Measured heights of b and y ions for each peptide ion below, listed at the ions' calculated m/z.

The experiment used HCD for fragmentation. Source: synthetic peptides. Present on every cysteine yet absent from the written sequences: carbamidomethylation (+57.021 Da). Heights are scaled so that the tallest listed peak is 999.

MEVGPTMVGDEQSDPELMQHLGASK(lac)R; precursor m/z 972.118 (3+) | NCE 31
m/z: 175.119 RelativeIntensity: 199 assignment: y1
m/z: 261.090 RelativeIntensity: 977 assignment: b2
m/z: 360.159 RelativeIntensity: 168 assignment: b3
m/z: 375.235 RelativeIntensity: 67 assignment: y2
m/z: 417.180 RelativeIntensity: 93 assignment: b4
m/z: 420.738 RelativeIntensity: 88 assignment: y7++
m/z: 462.267 RelativeIntensity: 181 assignment: y3
m/z: 514.233 RelativeIntensity: 21 assignment: b5
m/z: 533.304 RelativeIntensity: 82 assignment: y4
m/z: 550.287 RelativeIntensity: 46 assignment: y9++
m/z: 590.326 RelativeIntensity: 625 assignment: y5
m/z: 606.830 RelativeIntensity: 83 assignment: y10++
m/z: 615.281 RelativeIntensity: 90 assignment: b6
m/z: 703.410 RelativeIntensity: 355 assignment: y6
m/z: 719.877 RelativeIntensity: 999 assignment: y12++
m/z: 746.321 RelativeIntensity: 82 assignment: b7
m/z: 777.391 RelativeIntensity: 83 assignment: y13++
m/z: 820.907 RelativeIntensity: 187 assignment: y14++
m/z: 840.469 RelativeIntensity: 399 assignment: y7
m/z: 845.390 RelativeIntensity: 87 assignment: b8
m/z: 884.936 RelativeIntensity: 94 assignment: y15++
m/z: 902.411 RelativeIntensity: 7 assignment: b9
m/z: 949.457 RelativeIntensity: 101 assignment: y16++
m/z: 968.527 RelativeIntensity: 199 assignment: y8
m/z: 1006.971 RelativeIntensity: 153 assignment: y17++
m/z: 1017.438 RelativeIntensity: 21 assignment: b10
m/z: 1035.481 RelativeIntensity: 816 assignment: y18++
m/z: 1085.016 RelativeIntensity: 380 assignment: y19++
m/z: 1099.568 RelativeIntensity: 217 assignment: y9
m/z: 1106.471 RelativeIntensity: 10 assignment: b20++
m/z: 1146.481 RelativeIntensity: 11 assignment: b11
m/z: 1150.536 RelativeIntensity: 218 assignment: y20++
m/z: 1163.013 RelativeIntensity: 7 assignment: b21++
m/z: 1191.524 RelativeIntensity: 17 assignment: b22++
m/z: 1201.060 RelativeIntensity: 77 assignment: y21++
m/z: 1212.652 RelativeIntensity: 98 assignment: y10
m/z: 1249.586 RelativeIntensity: 157 assignment: y22++
m/z: 1274.539 RelativeIntensity: 2 assignment: b12
m/z: 1278.097 RelativeIntensity: 293 assignment: y23++
m/z: 1327.631 RelativeIntensity: 19 assignment: y24++
m/z: 1341.694 RelativeIntensity: 36 assignment: y11
m/z: 1438.747 RelativeIntensity: 535 assignment: y12
m/z: 1476.598 RelativeIntensity: 19 assignment: b14
m/z: 1553.774 RelativeIntensity: 75 assignment: y13
m/z: 1640.806 RelativeIntensity: 52 assignment: y14
m/z: 1702.693 RelativeIntensity: 2 assignment: b16
m/z: 1768.865 RelativeIntensity: 9 assignment: y15
m/z: 1897.907 RelativeIntensity: 4 assignment: y16

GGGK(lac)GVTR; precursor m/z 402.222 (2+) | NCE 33
m/z: 115.050 RelativeIntensity: 58 assignment: b2
m/z: 172.072 RelativeIntensity: 826 assignment: b3
m/z: 175.119 RelativeIntensity: 545 assignment: y1
m/z: 276.167 RelativeIntensity: 196 assignment: y2
m/z: 315.166 RelativeIntensity: 97 assignment: b7++
m/z: 372.188 RelativeIntensity: 42 assignment: b4
m/z: 375.235 RelativeIntensity: 152 assignment: y3
m/z: 432.257 RelativeIntensity: 999 assignment: y4
m/z: 632.373 RelativeIntensity: 728 assignment: y5

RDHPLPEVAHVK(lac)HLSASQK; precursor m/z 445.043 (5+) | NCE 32
m/z: 147.113 RelativeIntensity: 582 assignment: y1
m/z: 205.101 RelativeIntensity: 400 assignment: b3++
m/z: 207.115 RelativeIntensity: 133 assignment: b5+++
m/z: 253.627 RelativeIntensity: 138 assignment: b4++
m/z: 272.135 RelativeIntensity: 225 assignment: b2
m/z: 275.171 RelativeIntensity: 765 assignment: y2
m/z: 310.169 RelativeIntensity: 248 assignment: b5++
m/z: 317.182 RelativeIntensity: 425 assignment: y6++
m/z: 362.203 RelativeIntensity: 95 assignment: y3
m/z: 385.711 RelativeIntensity: 60 assignment: y7++
m/z: 402.891 RelativeIntensity: 60 assignment: y10+++
m/z: 409.194 RelativeIntensity: 999 assignment: b3
m/z: 423.217 RelativeIntensity: 51 assignment: b7++
m/z: 433.241 RelativeIntensity: 70 assignment: y4
m/z: 472.751 RelativeIntensity: 37 assignment: b8++
m/z: 506.247 RelativeIntensity: 20 assignment: b4
m/z: 520.273 RelativeIntensity: 402 assignment: y5
m/z: 530.283 RelativeIntensity: 280 assignment: b13+++
m/z: 534.958 RelativeIntensity: 710 assignment: y14+++
m/z: 567.978 RelativeIntensity: 28 assignment: b14+++
m/z: 572.653 RelativeIntensity: 60 assignment: y15+++
m/z: 603.833 RelativeIntensity: 209 assignment: y10++
m/z: 619.331 RelativeIntensity: 300 assignment: b5
m/z: 626.333 RelativeIntensity: 18 assignment: b11++
m/z: 633.357 RelativeIntensity: 112 assignment: y6
m/z: 639.352 RelativeIntensity: 93 assignment: y11++
m/z: 688.886 RelativeIntensity: 24 assignment: y12++
m/z: 726.391 RelativeIntensity: 148 assignment: b12++
m/z: 753.407 RelativeIntensity: 49 assignment: y13++
m/z: 770.416 RelativeIntensity: 33 assignment: y7
m/z: 794.921 RelativeIntensity: 27 assignment: b13++
m/z: 801.934 RelativeIntensity: 77 assignment: y14++
m/z: 845.426 RelativeIntensity: 20 assignment: b7
m/z: 858.476 RelativeIntensity: 48 assignment: y15++
m/z: 970.532 RelativeIntensity: 126 assignment: y8
m/z: 1277.696 RelativeIntensity: 14 assignment: y11

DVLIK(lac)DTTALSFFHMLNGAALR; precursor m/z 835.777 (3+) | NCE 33
m/z: 175.119 RelativeIntensity: 600 assignment: y1
m/z: 215.103 RelativeIntensity: 999 assignment: b2
m/z: 288.203 RelativeIntensity: 217 assignment: y2
m/z: 328.187 RelativeIntensity: 682 assignment: b3
m/z: 601.342 RelativeIntensity: 210 assignment: y6
m/z: 682.351 RelativeIntensity: 362 assignment: y12++
m/z: 714.426 RelativeIntensity: 184 assignment: y7
m/z: 824.935 RelativeIntensity: 129 assignment: y15++
m/z: 845.466 RelativeIntensity: 374 assignment: y8
m/z: 875.459 RelativeIntensity: 179 assignment: y16++
m/z: 932.972 RelativeIntensity: 189 assignment: y17++
m/z: 982.525 RelativeIntensity: 523 assignment: y9
m/z: 1033.030 RelativeIntensity: 453 assignment: y18++
m/z: 1129.594 RelativeIntensity: 426 assignment: y10
m/z: 1276.662 RelativeIntensity: 335 assignment: y11
m/z: 1363.694 RelativeIntensity: 463 assignment: y12
m/z: 1476.778 RelativeIntensity: 275 assignment: y13
m/z: 1547.815 RelativeIntensity: 142 assignment: y14

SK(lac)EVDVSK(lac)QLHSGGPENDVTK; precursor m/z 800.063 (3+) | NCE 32
m/z: 147.113 RelativeIntensity: 576 assignment: y1
m/z: 248.160 RelativeIntensity: 416 assignment: y2
m/z: 288.155 RelativeIntensity: 999 assignment: b2
m/z: 316.150 RelativeIntensity: 81 assignment: b5++
m/z: 347.229 RelativeIntensity: 127 assignment: y3
m/z: 353.174 RelativeIntensity: 60 assignment: y6++
m/z: 409.201 RelativeIntensity: 72 assignment: b7++
m/z: 417.198 RelativeIntensity: 850 assignment: b3
m/z: 516.266 RelativeIntensity: 75 assignment: b4
m/z: 576.299 RelativeIntensity: 87 assignment: y5
m/z: 631.293 RelativeIntensity: 164 assignment: b5
m/z: 705.341 RelativeIntensity: 162 assignment: y6
m/z: 834.913 RelativeIntensity: 310 assignment: y15++
m/z: 859.416 RelativeIntensity: 72 assignment: y8
m/z: 884.447 RelativeIntensity: 95 assignment: y16++
m/z: 916.437 RelativeIntensity: 172 assignment: y9
m/z: 941.961 RelativeIntensity: 435 assignment: y17++
m/z: 968.966 RelativeIntensity: 149 assignment: b17++
m/z: 991.495 RelativeIntensity: 325 assignment: y18++
m/z: 1003.469 RelativeIntensity: 188 assignment: y10
m/z: 1056.016 RelativeIntensity: 444 assignment: y19++
m/z: 1126.537 RelativeIntensity: 62 assignment: b20++
m/z: 1140.528 RelativeIntensity: 476 assignment: y11
m/z: 1145.568 RelativeIntensity: 21 assignment: b9
m/z: 1253.612 RelativeIntensity: 112 assignment: y12
m/z: 1381.671 RelativeIntensity: 43 assignment: y13